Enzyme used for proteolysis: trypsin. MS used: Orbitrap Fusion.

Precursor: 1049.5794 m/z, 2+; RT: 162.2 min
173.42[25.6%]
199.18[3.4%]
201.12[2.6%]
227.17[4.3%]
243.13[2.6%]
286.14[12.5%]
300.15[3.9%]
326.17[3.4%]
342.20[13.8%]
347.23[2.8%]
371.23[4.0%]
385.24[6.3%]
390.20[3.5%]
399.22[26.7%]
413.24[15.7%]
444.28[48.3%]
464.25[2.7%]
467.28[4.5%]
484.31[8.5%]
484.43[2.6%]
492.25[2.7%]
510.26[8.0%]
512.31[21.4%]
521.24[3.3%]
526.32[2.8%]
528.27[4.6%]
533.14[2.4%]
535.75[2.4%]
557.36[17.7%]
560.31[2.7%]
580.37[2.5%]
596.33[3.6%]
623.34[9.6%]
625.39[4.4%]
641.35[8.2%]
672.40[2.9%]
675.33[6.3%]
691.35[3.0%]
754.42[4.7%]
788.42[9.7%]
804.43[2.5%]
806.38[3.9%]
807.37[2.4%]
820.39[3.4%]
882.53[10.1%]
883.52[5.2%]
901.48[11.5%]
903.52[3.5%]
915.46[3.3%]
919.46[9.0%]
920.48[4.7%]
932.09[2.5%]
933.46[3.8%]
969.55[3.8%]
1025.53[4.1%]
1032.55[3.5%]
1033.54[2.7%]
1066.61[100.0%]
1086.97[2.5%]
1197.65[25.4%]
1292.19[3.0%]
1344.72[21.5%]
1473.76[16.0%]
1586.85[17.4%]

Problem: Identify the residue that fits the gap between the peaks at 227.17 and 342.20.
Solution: The interval measures 115.03 and matches aspartate (D), residue mass 115.03.

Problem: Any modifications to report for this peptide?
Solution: None to report.

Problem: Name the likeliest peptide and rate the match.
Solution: LLDAVIEFMPSPLDIPSIK
Estimated probability: 99%
Also possible: n/a

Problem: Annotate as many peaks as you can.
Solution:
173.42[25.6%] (unassigned)
199.18[3.4%] (a2)
201.12[2.6%] (SI internal)
227.17[4.3%] (b2)
243.13[2.6%] (IE internal)
286.14[12.5%] (DAV internal)
300.15[3.9%] (LDA internal)
326.17[3.4%] (PLD internal)
342.20[13.8%] (b3)
347.23[2.8%] (y3)
371.23[4.0%] (unassigned)
385.24[6.3%] (a4)
390.20[3.5%] (IEF internal)
399.22[26.7%] (LDAV internal)
413.24[15.7%] (b4)
444.28[48.3%] (y4)
464.25[2.7%] (unassigned)
467.28[4.5%] (unassigned)
484.31[8.5%] (unassigned)
484.43[2.6%] (unassigned)
492.25[2.7%] (unassigned)
510.26[8.0%] (PSPLD internal)
512.31[21.4%] (b5)
521.24[3.3%] (IEFM internal)
526.32[2.8%] (unassigned)
528.27[4.6%] (unassigned)
533.14[2.4%] (unassigned)
535.75[2.4%] (unassigned)
557.36[17.7%] (y5)
560.31[2.7%] (unassigned)
580.37[2.5%] (unassigned)
596.33[3.6%] (unassigned)
623.34[9.6%] (PSPLDI internal)
625.39[4.4%] (b6)
641.35[8.2%] (unassigned)
672.40[2.9%] (y6)
675.33[6.3%] (unassigned)
691.35[3.0%] (unassigned)
754.42[4.7%] (unassigned)
788.42[9.7%] (unassigned)
804.43[2.5%] (unassigned)
806.38[3.9%] (unassigned)
807.37[2.4%] (unassigned)
820.39[3.4%] (unassigned)
882.53[10.1%] (y8)
883.52[5.2%] (unassigned)
901.48[11.5%] (unassigned)
903.52[3.5%] (unassigned)
915.46[3.3%] (unassigned)
919.46[9.0%] (unassigned)
920.48[4.7%] (unassigned)
932.09[2.5%] (unassigned)
933.46[3.8%] (unassigned)
969.55[3.8%] (y9)
1025.53[4.1%] (unassigned)
1032.55[3.5%] (b9)
1033.54[2.7%] (unassigned)
1066.61[100.0%] (y10)
1086.97[2.5%] (unassigned)
1197.65[25.4%] (y11)
1292.19[3.0%] (unassigned)
1344.72[21.5%] (y12)
1473.76[16.0%] (y13)
1586.85[17.4%] (y14)